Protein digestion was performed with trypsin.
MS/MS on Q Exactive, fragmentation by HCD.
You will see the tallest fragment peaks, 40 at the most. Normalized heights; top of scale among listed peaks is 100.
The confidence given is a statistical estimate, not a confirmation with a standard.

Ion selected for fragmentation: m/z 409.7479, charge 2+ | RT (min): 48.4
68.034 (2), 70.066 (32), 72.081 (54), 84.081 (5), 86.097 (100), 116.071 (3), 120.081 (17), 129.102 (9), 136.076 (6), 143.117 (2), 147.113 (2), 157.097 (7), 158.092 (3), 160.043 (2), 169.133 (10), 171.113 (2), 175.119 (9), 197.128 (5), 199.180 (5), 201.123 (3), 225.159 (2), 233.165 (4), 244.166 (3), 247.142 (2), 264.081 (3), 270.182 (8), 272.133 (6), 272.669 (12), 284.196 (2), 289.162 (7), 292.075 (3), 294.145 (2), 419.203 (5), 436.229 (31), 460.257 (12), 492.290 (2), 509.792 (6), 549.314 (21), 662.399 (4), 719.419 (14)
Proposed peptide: VGIIFGGR (prob. 0.99)
Calculated monoisotopic mass: 817.4810 Da
Precursor error: +0.3 ppm
Bonds covered: 6 of 7
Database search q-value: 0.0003
Observed mass: 817.481 Da
Identified fragments: 72.08 is imm. V | 86.10 is imm. L/I | 120.08 is imm. F | 129.10 is a2 | 143.12 is internal GI-CO | 157.10 is b2 | 158.09 is y1-NH3 | 171.11 is internal GI | 175.12 is y1 | 270.18 is b3 | 272.13 is y3-NH3 | 284.20 is internal GII | 289.16 is y3 | 419.20 is y4-NH3 | 436.23 is y4 | 549.31 is y5 | 662.40 is y6 | 719.42 is y7